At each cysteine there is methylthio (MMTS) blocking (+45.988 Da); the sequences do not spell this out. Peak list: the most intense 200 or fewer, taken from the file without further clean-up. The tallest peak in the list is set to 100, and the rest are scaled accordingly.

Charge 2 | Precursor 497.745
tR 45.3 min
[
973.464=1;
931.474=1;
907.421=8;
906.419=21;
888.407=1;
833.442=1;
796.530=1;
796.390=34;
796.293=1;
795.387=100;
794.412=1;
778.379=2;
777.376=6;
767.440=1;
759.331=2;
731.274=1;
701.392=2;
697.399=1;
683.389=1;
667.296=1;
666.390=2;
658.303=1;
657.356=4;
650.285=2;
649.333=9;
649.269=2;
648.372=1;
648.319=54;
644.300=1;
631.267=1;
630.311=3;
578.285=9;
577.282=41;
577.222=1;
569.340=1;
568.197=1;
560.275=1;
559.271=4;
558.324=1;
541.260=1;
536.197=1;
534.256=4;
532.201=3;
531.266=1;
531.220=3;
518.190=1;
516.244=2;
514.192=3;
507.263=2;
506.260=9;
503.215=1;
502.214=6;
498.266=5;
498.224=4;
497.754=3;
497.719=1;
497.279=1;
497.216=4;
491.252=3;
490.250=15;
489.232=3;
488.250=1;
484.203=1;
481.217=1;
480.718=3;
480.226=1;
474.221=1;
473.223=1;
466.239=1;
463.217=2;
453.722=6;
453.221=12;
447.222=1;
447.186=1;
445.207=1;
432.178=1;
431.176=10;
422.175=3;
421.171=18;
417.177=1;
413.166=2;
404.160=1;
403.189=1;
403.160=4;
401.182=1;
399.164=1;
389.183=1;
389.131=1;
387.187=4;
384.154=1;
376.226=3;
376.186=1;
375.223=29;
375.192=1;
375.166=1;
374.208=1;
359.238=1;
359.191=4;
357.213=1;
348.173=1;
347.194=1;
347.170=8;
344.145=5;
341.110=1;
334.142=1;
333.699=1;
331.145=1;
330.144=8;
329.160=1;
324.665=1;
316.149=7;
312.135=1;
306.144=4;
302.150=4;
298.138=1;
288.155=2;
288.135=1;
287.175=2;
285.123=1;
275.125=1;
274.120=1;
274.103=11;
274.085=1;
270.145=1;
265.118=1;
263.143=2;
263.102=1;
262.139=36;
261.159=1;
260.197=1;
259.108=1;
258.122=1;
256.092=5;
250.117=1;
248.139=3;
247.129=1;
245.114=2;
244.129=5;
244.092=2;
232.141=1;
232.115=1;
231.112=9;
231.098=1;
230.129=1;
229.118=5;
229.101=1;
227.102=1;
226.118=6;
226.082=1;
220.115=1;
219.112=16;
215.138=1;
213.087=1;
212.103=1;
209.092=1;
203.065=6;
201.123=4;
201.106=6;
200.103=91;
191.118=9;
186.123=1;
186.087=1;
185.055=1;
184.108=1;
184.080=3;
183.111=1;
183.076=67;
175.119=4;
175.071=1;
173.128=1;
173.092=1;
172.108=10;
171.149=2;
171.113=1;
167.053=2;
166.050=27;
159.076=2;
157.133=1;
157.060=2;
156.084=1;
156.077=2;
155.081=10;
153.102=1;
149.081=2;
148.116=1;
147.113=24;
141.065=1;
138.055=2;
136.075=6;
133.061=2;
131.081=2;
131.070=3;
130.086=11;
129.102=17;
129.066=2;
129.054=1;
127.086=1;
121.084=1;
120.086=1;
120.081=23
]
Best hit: AQFASDLDK (99%)
Formula: C43H67N11O16; Matched intensity: 75%; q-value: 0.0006; Measured neutral mass: 993.475 Da; Specificity: one end was not made by the enzyme; Order not fixed by the main ion series: A1-Q2
Marked peaks: 147.11 y1+, 262.14 y2+, 375.22 y3+, 490.25 y4+, 577.28 y5+, 648.32 y6+, 324.67 y6++, 795.39 y7+, 200.10 b2+, 347.17 b3+, 129.10 y1-H2O+, 130.09 y1-NH3+, 244.13 y2-H2O+, 245.11 y2-NH3+, 357.21 y3-H2O+, 473.22 y4-NH3+, 559.27 y5-H2O+, 630.31 y6-H2O+, 316.15 y6-NH3++, 777.38 y7-H2O+, 906.42 y8-NH3+, 453.22 y8-H2O++, 183.08 b2-NH3+, 329.16 b3-H2O+, 330.14 b3-NH3+, 401.18 b4-NH3+, 172.11 a2+, 489.23 parent-NH3++, 131.08 int. AS-CO, 141.07 int. AS-H2O, 159.08 int. AS, 175.07 int. SD-CO, 185.06 int. SD-H2O, 191.12 int. FA-CO, 201.12 int. DL-CO, 203.07 int. SD, 219.11 int. FA, 229.12 int. DL, 256.09 int. ASD-H2O, 274.10 int. ASD, 288.14 int. FAS-H2O, 306.14 int. FAS, 344.15 int. DLD, 387.19 int. ASDL, 421.17 int. FASD, 431.18 int. SDLD, 120.08 immonium F, 121.08 immonium F iso1, 148.12 y1+ iso1, 184.08 b2-NH3+ iso1, 201.11 b2+ iso1, 220.12 int. FA iso1, 263.14 y2+ iso1, 331.15 b3-NH3+ iso1, 348.17 b3+ iso1, 376.23 y3+ iso1, 422.18 int. FASD iso1, 432.18 int. SDLD iso1, 453.72 y8-H2O++ iso1, 491.25 y4+ iso1, 560.28 y5-H2O+ iso1, 578.29 y5+ iso1, 778.38 y7-H2O+ iso1, 796.39 y7+ iso1, 907.42 y8-NH3+ iso1

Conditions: The sample under study is from Marchantia polymorpha. The digest was prepared with trypsin. Which instrument and fragmentation? Orbitrap Exploris 480 and HCD.